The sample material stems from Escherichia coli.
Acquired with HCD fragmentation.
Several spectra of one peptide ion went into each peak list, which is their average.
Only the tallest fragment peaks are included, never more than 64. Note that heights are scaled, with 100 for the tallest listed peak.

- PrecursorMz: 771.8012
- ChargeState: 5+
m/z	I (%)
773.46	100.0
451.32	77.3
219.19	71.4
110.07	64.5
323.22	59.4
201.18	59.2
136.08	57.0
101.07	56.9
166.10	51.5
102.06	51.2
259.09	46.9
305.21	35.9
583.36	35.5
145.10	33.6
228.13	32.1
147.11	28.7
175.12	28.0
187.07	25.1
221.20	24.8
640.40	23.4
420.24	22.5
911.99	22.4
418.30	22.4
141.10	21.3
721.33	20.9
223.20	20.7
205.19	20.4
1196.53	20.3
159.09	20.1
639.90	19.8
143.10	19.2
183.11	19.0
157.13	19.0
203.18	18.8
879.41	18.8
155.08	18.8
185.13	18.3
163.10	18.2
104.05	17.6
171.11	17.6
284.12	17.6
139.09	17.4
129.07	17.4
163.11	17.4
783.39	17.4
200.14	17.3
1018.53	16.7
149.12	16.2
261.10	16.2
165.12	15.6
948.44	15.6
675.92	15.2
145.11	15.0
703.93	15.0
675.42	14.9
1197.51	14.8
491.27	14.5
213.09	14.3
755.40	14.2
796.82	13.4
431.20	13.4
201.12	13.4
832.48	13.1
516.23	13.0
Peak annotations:
y1 451.32
y15^2 1018.53
b1 420.24
b2 491.27
b4 721.33
b6 879.41
b9 1196.53
immonium Q 101.07
immonium E 102.06
immonium H 110.07
tag ion 305.21
Rank 1: (+304.21)-DAN(+0.98)DTGSTEVQVALLTAQIN(+0.98)HLQGHFAEHK(+304.21)
Match confidence: toss-up
Not ruled out: none in contention